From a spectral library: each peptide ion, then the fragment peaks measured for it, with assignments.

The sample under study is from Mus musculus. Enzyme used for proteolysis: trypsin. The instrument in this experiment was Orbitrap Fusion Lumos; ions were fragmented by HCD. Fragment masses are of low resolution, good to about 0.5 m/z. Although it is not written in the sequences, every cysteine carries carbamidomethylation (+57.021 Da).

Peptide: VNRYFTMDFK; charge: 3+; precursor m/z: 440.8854
120.20	303	imm. F
129.12	604	y1-H2O
130.12	258	?
136.09	599	imm. Y
147.10	519	y1
187.11	503	?
201.06	159	?
215.16	280	?
244.24	180	?
253.22	169	?
294.18	999	y2
295.20	174	?
318.27	182	?
326.61	558	?
327.24	243	?
348.14	148	?
361.17	394	?
370.28	199	b3
406.24	158	?
409.47	484	?
431.38	139	?
476.23	208	y7 2+
533.29	152	b4
540.24	283	y4
541.26	91	y4 M+1
546.35	112	?
553.32	129	?
554.32	135	y8 2+
602.43	204	y9-H2O 2+
611.53	787	y9 2+
639.24	207	?
641.29	246	y5
666.39	267	?
693.37	277	?
701.42	53	?
732.45	85	?
755.28	78	?
763.34	51	b6-H2O
781.40	106	b6
788.39	60	y6
813.32	42	?
814.36	87	?
815.36	36	?
818.49	15	?
858.31	15	?
895.41	22	b7-NH3
910.31	61	?
911.45	73	?
928.38	500	?
929.36	299	?
930.33	73	?
939.48	41	?
1023.54	23	?
1027.48	18	b8
1028.48	18	?
1075.48	81	?
1076.34	35	?
1093.48	21	?
1122.62	15	?
Certainty: almost certain

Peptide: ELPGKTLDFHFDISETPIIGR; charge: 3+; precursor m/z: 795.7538
120.25	43	imm. F
129.10	63	?
136.08	141	?
147.18	50	?
159.08	61	?
183.08	37	?
211.20	38	?
215.22	196	a2 or y2-NH3
225.15	98	b2-H2O
226.15	47	?
243.08	90	b2
283.16	81	?
306.22	78	?
394.25	45	?
404.25	50	?
406.19	56	?
407.28	32	?
434.62	36	?
436.26	33	?
448.86	51	?
507.21	57	b5-H2O
555.40	102	y5
556.35	47	y5 M+1
560.81	50	b10-H2O 2+
569.81	58	b10 2+
579.76	78	?
612.36	67	?
636.34	107	?
657.72	108	?
666.24	75	?
667.27	85	?
693.00	70	y12 2+
715.33	999	y19 3+
736.95	230	?
766.52	197	y13 2+
789.85	216	prec-H2O 3+
793.65	200	?
822.38	108	?
823.39	155	?
824.35	127	?
872.40	162	y8
893.35	125	?
894.07	168	?
931.18	127	y16 2+
932.14	55	?
936.42	43	?
959.18	202	?
959.97	71	?
985.52	89	y9
1022.05	64	?
1023.60	102	y18 2+
1040.70	135	?
1051.66	57	?
1072.22	392	y19 2+
1073.08	158	?
1100.57	98	y10
1101.55	56	y10 M+1
1102.54	29	?
1166.56	76	?
1167.54	105	?
1247.59	95	y11
1248.65	35	y11 M+1
1314.61	27	?
1330.61	54	?
Certainty: almost certain

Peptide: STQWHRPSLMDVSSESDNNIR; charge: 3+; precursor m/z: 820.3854
129.08	106	?
171.11	104	b2-H2O
173.10	54	?
175.07	186	y1
189.09	53	b2
199.11	46	?
201.18	49	?
211.16	67	?
212.03	69	?
229.13	165	?
299.27	69	?
317.20	70	b3
341.06	53	?
358.13	86	?
398.51	53	b6 2+
473.46	65	?
490.83	98	b8 2+
516.40	122	y4
533.47	125	?
544.38	104	?
547.36	181	b9 2+
548.32	60	?
598.97	66	?
612.86	190	b10 2+
615.25	108	?
640.36	78	b5
670.31	462	b11 2+
670.95	481	?
671.68	84	?
708.68	206	?
718.35	275	y6
719.89	562	b12 2+
763.52	276	b13 2+
788.55	233	?
796.33	220	b6
808.68	204	?
814.60	710	prec-H2O 3+
815.47	254	?
817.26	201	?
847.35	188	y7
910.65	392	y16 2+
934.48	265	y8
935.78	999	?
936.60	263	?
944.61	795	?
979.06	510	y17 2+
1000.71	202	?
1005.14	180	?
1021.41	511	y9
1022.42	233	y9 M+1
1072.15	333	y18 2+
1072.94	167	?
1120.56	146	y10
1121.60	85	y10 M+1
1134.56	56	?
1135.87	109	y19 2+
1136.76	116	?
1145.46	65	?
1226.15	44	?
1235.47	141	y11
1236.48	92	y11 M+1
1265.46	56	?
1266.65	53	?
1339.58	63	b11
Certainty: almost certain